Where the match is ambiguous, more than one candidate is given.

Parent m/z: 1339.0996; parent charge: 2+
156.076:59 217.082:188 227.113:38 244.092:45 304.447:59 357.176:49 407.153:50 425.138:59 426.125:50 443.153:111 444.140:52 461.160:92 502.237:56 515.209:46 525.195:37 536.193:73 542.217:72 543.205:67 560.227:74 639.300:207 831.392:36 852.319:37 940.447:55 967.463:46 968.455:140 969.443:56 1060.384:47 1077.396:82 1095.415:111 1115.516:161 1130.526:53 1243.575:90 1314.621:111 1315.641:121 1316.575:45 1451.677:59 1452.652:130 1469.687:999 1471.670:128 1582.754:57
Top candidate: SGNSDVYENEIPGGQYTNLHFQAH
Confidence in the match: 0.90
Chemical formula: C116H165N33O41
Theoretical neutral mass: 2676.1841 Da
Precursor mass error: +0.2 ppm
Intensity explained: 66%
Bonds covered: 11 of 23
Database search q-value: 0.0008
Taxon: Homo sapiens
Precursor neutral mass: 2676.185 Da
Specificity: one end was not made by the enzyme
Residues the ladder does not order: S1-D5, Y7-E8, N9-E10, P12-Q15, T17-L19, F21-Q22
Assigned peaks: 156.076 y1 | 227.113 y2 | 244.092 EN internal | 357.176 NEI internal | 407.153 YEN internal | 443.153 b5-H2O | 444.140 b5-NH3 | 461.160 b5 | 502.237 y4 | 536.193 YENE internal | 542.217 b6-H2O | 543.205 b6-NH3 | 560.227 b6 | 639.300 y5 | 852.319 b8 | 967.463 y8 | 969.443 y17-NH3²⁺ | 1077.396 b10-H2O | 1095.415 b10 | 1130.526 y9 | 1451.677 y13-H2O | 1452.652 y13-NH3 | 1469.687 y13 | 1582.754 y14

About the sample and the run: The sample comes from Homo sapiens. Sample conditions: material: cells; extract: streptavidin pull-down of biotinylated proteins. Cleavage enzyme: trypsin. For these measurements the instrument was Q Exactive HF. Processing: isotope clusters collapsed and converted to charge 1; other peaks left as measured.